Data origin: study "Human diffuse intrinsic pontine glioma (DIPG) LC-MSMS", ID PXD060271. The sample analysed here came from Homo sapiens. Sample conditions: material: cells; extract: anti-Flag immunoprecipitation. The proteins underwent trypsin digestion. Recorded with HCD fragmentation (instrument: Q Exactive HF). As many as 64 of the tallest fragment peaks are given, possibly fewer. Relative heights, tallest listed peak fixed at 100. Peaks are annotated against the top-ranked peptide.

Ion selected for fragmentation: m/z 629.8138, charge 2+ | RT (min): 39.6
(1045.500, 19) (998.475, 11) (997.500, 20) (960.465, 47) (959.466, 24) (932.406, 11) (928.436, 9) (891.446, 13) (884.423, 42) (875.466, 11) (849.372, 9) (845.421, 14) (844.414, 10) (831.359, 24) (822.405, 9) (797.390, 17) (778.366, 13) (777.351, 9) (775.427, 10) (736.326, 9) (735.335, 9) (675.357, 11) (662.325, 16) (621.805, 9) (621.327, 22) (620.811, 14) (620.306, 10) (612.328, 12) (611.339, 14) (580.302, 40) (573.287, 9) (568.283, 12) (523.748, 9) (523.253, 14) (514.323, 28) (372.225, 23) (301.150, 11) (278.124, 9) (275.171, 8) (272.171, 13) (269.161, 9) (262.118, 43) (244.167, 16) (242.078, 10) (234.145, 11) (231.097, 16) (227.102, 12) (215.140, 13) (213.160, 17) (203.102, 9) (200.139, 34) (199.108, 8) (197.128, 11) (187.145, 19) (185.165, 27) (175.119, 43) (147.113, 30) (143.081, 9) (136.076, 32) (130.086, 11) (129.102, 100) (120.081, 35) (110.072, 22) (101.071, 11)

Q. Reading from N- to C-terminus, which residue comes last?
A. K = lysine.

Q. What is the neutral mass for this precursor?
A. It comes to 1257.613 Da, via (m/z − 1.00728) × 2.

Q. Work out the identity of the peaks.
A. Q immonium at 101.071; H immonium at 110.072; F immonium at 120.081; y1-H2O at 129.102; y1-NH3 at 130.086; y1 at 147.113; y2 at 244.167; b2 at 262.118; parent-H2O++ at 620.811; y7 at 797.390; y8 at 884.423; b8 at 928.436; y9 at 997.500

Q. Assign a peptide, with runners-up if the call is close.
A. FNISSHNQSPK
How sure: 99%

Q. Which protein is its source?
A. Anaphase-promoting complex subunit 1 (ANAPC1, Q9H1A4), residues 369 to 379.

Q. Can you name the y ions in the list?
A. y1, y2, y7, y8 and y9.